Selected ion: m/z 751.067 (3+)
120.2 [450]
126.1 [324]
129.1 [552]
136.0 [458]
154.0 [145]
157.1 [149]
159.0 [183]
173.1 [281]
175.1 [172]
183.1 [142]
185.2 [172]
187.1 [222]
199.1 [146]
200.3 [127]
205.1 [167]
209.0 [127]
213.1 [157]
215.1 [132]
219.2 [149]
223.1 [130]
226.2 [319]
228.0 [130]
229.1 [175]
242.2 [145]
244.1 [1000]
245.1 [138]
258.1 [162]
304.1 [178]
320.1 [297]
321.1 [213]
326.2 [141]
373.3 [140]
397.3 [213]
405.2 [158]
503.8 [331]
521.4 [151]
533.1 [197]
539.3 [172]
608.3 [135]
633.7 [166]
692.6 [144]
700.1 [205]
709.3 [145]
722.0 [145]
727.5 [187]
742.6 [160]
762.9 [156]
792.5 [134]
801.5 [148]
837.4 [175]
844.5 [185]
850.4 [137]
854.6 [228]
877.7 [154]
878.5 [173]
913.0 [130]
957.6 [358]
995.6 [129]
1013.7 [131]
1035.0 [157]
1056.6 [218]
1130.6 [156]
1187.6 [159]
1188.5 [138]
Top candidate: KPLDALTDYLDKLDSYGVPK (very high, 99%)
Modifications: none
Elemental formula: C103H163N23O33
Explained intensity: 31%
Backbone bonds with an ion: 7 of 19
Observed mass: 2250.179 Da
Stretches of unproven order: K1-P2, L3-D8, Y9-L10, L13-D14, S15-V18, P19-K20
Peaks accounted for:
y1-H2O+: 129.1
Y immonium: 136.0
b2+: 226.2
y2+: 244.1
y3-NH3+ or y6++: 326.2
y9++: 503.8
b14-H2O++: 792.5
b14++: 801.5
b8-NH3+: 837.4
b8+: 854.6
y8+: 878.5
b18-H2O++: 995.6
y18++: 1013.7
b10+: 1130.6

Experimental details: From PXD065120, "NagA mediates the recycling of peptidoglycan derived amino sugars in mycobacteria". Species: Mycolicibacterium smegmatis. Sample conditions: material: whole cells; medium: Middlebrook 7H9; time: mid-exponential phase (OD600 0.8); genotype: nagA deletion mutant. The digest was prepared with trypsin. The mass spectrometer used for acquisition was Orbitrap Fusion. Expect fragment mass errors of up to 0.5 m/z.